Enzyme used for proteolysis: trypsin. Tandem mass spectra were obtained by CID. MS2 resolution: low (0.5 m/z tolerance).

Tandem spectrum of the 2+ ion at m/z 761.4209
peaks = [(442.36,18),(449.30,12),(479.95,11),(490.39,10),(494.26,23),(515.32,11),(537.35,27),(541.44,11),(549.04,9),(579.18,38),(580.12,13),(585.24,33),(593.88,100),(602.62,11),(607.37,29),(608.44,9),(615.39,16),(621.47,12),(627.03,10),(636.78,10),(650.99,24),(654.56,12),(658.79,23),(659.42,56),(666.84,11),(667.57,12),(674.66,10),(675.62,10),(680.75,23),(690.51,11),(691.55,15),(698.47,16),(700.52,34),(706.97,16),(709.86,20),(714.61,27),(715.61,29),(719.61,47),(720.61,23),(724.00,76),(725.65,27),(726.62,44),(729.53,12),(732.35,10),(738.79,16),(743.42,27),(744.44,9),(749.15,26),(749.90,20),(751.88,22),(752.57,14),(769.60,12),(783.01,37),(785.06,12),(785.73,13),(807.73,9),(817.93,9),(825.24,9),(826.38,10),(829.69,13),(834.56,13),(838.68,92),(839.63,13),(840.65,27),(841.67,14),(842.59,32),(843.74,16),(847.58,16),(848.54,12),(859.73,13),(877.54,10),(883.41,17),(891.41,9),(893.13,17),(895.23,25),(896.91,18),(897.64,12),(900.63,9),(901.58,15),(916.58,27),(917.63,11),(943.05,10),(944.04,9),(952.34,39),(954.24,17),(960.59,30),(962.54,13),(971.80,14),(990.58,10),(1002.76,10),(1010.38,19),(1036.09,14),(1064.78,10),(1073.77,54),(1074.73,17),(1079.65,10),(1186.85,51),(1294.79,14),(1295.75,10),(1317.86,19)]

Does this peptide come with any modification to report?
Yes, the following: a heavy SILAC label on R1.

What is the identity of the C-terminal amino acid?
G (glycine).

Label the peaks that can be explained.
449.30: y(4)+, 675.62: y(6)+, 901.58: y(8)+, 621.47: b(5)+, 847.58: b(7)+, 960.59: b(8)+, 1073.77: b(9)+, 1186.85: b(10)+, 593.88: b(10)++, 1317.86: b(11)+, 659.42: b(11)++, 724.00: b(12)++, 490.39: b(4)-NH3+, 700.52: b(6)-H2O+, 752.57: precursor-H2O++, 1074.73: b(9)+ iso1

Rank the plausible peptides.
R(+10.01)LLNNPELLLMEG
Confidence in the match: 99%

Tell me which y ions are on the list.
y4, y6 and y8.

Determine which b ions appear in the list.
b5, b7, b8, b9, b10, b11 and b12.

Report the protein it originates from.
Dihydrolipoyllysine-residue acetyltransferase component of pyruvate dehydrogenase complex (pdhC, Q59821), residues 418 to 430; number of other genes with the same peptide: 1.

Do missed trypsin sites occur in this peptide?
No, none.